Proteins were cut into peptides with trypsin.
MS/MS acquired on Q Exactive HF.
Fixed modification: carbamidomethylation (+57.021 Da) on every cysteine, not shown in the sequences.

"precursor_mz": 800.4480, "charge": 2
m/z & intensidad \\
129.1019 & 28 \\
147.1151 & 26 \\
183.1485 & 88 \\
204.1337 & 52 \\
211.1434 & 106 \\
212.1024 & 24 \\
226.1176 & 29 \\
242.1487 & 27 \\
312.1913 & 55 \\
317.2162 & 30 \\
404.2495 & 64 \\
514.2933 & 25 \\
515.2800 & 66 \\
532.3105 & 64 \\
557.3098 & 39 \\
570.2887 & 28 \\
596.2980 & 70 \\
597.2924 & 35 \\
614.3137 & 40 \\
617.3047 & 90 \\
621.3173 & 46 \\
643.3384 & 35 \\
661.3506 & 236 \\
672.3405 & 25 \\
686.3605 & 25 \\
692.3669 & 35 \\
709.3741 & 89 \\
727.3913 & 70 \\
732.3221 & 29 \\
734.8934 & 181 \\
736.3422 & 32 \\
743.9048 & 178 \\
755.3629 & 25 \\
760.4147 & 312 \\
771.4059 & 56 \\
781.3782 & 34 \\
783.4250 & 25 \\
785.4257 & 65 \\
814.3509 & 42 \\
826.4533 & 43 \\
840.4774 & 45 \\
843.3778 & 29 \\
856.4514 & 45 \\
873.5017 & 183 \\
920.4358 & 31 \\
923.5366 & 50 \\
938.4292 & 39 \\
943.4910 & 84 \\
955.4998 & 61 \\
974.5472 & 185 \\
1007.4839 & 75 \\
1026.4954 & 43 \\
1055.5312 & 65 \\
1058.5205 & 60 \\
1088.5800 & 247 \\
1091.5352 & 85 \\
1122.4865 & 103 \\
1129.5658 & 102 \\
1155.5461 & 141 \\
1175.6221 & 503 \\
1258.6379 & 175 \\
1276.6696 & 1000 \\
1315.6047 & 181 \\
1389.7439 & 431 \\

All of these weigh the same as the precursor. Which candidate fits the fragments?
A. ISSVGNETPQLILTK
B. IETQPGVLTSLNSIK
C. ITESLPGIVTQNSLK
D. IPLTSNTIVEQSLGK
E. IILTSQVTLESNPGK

(D)
Matched ions (b and y): 2 for A, 2 for B, 2 for C, 17 for D and 3 for E.

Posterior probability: 99%
Identified fragments: 1276.67 y12; 1175.62 y11; 1389.74 y13; 760.41 y7; 1088.58 y10; 661.35 y6; 974.55 y9; 873.50 y8; 734.89 y14-H2O^2; 743.90 y14^2; 211.14 b2; 709.37 b7-H2O; 183.15 a2; 727.39 b7; 515.28 y5-NH3; 404.25 y4; 532.31 y5; 312.19 int. PLT; 204.13 y2; 840.48 b8; 614.31 int. PLTSNT; 643.34 y6-H2O; 317.22 y3; 129.10 y1-H2O; 147.12 y1; 514.29 y5-H2O